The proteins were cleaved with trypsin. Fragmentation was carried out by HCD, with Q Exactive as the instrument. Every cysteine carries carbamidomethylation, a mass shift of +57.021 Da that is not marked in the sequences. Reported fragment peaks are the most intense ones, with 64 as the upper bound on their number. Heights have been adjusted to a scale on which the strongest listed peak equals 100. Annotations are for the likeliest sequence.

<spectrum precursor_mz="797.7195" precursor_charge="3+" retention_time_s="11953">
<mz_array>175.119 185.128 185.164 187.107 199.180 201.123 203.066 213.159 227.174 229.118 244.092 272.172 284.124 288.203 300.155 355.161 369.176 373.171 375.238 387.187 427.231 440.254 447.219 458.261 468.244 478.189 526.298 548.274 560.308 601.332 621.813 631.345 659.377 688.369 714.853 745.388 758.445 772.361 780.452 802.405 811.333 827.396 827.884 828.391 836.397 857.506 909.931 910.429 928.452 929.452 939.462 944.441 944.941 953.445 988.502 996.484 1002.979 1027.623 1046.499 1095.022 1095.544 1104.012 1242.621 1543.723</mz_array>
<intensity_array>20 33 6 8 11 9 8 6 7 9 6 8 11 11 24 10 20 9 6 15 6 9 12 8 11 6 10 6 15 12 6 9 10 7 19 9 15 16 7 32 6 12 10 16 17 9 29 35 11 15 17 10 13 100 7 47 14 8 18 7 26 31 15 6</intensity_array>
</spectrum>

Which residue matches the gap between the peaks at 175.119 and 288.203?
The interval measures 113.084 and matches leucine or isoleucine (L/I), residue mass 113.084.

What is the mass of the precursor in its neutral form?
2390.137 Da, calculated as (m/z − 1.00728) × 3.

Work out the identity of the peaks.
953.445 y17++, 996.484 y10, 910.429 y16++ isotope, 185.128 b2, 802.405 y8, 1104.012 y20++, 909.931 y16++, 1095.544 y11, 300.155 b3, 369.176 b4-H2O, 175.119 y1, 714.853 y13++, 1046.499 y19++, 836.397 y15++, 939.462 y9, 772.361 y14++, 828.391 y15-NH3++ isotope, 387.187 b4, 1242.621 y12, 1002.979 y18++, 944.941 y17-NH3++, 601.332 y5, 827.396 y15-H2O++, 288.203 y2, 468.244 b5-H2O, 827.884 y15-NH3++, 944.441 b18++, 229.118 int(LD), 201.123 int(SI), 745.388 y7, 187.107 int(SV), 203.066 int(DS), 688.369 y6, 244.092 int(QD), 1543.723 y14, 621.813 y12++, 548.274 y11++, 478.189 int(SFQD), 375.238 y3

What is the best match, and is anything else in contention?
ALDSVSFQDWFVGHGGSPESIR
Confidence in the match: 99%

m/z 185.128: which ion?
The ion at m/z 185.128 is b2, corresponding to the first 2 residues (AL), charge 1+.

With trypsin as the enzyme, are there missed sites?
No missed cleavages.